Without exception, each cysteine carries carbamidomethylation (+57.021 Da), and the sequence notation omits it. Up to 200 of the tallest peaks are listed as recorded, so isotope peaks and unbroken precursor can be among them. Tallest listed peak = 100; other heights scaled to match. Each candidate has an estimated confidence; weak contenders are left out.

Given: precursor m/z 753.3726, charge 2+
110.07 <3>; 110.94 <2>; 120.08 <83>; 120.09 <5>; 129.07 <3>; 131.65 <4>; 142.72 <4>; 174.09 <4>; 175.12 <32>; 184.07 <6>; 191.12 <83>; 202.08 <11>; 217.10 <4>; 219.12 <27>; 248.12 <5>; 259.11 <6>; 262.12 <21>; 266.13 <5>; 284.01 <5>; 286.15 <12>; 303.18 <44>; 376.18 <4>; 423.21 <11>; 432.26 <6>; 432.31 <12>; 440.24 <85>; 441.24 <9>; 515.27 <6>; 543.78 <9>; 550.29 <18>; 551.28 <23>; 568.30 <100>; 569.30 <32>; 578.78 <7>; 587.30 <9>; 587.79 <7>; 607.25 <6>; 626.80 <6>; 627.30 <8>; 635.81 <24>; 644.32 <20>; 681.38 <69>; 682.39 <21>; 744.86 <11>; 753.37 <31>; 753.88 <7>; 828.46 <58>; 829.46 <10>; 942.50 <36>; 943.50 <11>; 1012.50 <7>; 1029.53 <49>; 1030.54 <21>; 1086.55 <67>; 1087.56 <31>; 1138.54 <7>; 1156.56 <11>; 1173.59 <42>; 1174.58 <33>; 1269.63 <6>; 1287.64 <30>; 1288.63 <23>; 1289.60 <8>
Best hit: AFNSGSNFIQHQR
Est. probability: 99%
Other possibilities: n/a
Intensity explained: 88% | Protein's organism: Homo sapiens | Residues the ladder does not order: A1-F2
Ions assigned: 175.12 -> y1; 303.18 -> y2; 440.24 -> y3; 568.30 -> y4; 681.38 -> y5; 828.46 -> y6; 942.50 -> y7; 1029.53 -> y8; 515.27 -> y8 2+; 1086.55 -> y9; 543.78 -> y9 2+; 1173.59 -> y10; 587.30 -> y10 2+; 1287.64 -> y11; 644.32 -> y11 2+; 219.12 -> b2; 286.15 -> y2-NH3; 423.21 -> y3-NH3; 550.29 -> y4-H2O; 551.28 -> y4-NH3; 1012.50 -> y8-NH3; 1156.56 -> y10-NH3; 578.78 -> y10-NH3 2+; 1269.63 -> y11-H2O; 635.81 -> y11-NH3 2+; 191.12 -> a2; 744.86 -> p-NH3 2+; 174.09 -> int NS-CO; 184.07 -> int NS-H2O; 202.08 -> int NS; 259.11 -> int NSG; 262.12 -> int FN; 266.13 -> int QH; 110.07 -> immonium H; 120.08 -> immonium F; 441.24 -> y3 isotope; 569.30 -> y4 isotope; 682.39 -> y5 isotope; 829.46 -> y6 isotope; 943.50 -> y7 isotope; 1030.54 -> y8 isotope; 1087.56 -> y9 isotope; 1288.63 -> y11 isotope

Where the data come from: The sample originates from Homo sapiens. The protease used was trypsin. Fragment ions were generated by HCD.